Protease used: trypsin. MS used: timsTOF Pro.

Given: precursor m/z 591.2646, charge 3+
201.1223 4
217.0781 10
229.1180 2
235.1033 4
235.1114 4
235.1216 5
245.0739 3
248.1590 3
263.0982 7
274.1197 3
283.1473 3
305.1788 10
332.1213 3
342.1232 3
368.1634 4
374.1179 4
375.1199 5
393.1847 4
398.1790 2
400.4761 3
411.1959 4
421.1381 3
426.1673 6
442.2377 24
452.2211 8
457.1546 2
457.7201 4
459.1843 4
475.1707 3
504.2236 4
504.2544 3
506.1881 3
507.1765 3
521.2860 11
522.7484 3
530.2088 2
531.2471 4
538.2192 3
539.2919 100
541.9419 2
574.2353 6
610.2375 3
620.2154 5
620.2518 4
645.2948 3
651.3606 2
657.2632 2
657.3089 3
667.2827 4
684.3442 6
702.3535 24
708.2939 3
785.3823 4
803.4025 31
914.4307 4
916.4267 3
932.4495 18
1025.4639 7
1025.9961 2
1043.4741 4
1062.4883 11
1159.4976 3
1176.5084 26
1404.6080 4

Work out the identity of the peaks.
y2 = 248.1590, y3 = 305.1788, y4 = 442.2377, y5 = 539.2919, y6 = 702.3535, y7 = 803.4025, y8 = 932.4495, y9 2+ = 531.2471, y10 = 1176.5084, y11 2+ = 645.2948, y12 = 1404.6080, b3 = 368.1634, y5-H2O = 521.2860, y6-H2O = 684.3442, y7-H2O = 785.3823, y8-H2O = 914.4307, y8-H2O 2+ = 457.7201, y9-H2O = 1043.4741, y10-NH3 = 1159.4976, internal DL-CO = 201.1223, internal DL = 229.1180, internal DE = 245.0739, internal DEE = 374.1179, internal PHGT = 393.1847, internal YPH = 398.1790

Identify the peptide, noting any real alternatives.
GYFDLDEETYPHGTK (near certain, 99%)

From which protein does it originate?
Complement factor H-like (LOC106598656, A0ABM3EHC4, Salmo salar), residues 44 to 58.

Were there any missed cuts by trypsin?
No missed cleavages.

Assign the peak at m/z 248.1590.
The m/z 248.1590 peak is y2, meaning the last 2 residues (TK), charge 1+.